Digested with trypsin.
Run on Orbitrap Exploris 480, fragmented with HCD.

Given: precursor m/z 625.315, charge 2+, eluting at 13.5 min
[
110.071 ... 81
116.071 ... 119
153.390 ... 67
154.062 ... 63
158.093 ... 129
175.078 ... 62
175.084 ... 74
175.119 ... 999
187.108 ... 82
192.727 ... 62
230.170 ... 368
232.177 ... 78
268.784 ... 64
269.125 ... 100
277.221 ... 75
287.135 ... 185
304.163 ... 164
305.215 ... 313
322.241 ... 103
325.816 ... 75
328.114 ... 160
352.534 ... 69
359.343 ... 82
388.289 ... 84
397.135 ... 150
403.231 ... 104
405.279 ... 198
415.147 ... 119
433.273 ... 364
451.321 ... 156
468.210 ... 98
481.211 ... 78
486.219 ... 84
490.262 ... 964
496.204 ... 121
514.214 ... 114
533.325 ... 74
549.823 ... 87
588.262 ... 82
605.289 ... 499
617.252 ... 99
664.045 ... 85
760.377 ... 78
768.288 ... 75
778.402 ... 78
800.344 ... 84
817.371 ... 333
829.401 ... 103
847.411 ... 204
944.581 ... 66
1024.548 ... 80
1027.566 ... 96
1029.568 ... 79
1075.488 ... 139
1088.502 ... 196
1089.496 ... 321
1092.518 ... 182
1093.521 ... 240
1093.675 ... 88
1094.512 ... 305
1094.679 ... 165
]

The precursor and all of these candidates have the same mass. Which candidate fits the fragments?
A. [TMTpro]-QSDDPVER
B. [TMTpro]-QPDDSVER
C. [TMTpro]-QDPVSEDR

The answer is B, [TMTpro]-QPDDSVER.

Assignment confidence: high
Fragment ions:
175.119 y1
304.163 y2
403.231 y3
490.262 y4
605.289 y5
817.371 y7
433.273 b1
760.377 b4
847.411 b5
158.093 y1-NH3
287.135 y2-NH3
588.262 y5-NH3
800.344 y7-NH3
829.401 b5-H2O
405.279 a1
187.108 internal-SV
328.114 internal-PDD
415.147 internal-PDDS
514.214 internal-PDDSV
305.215 cleaved tag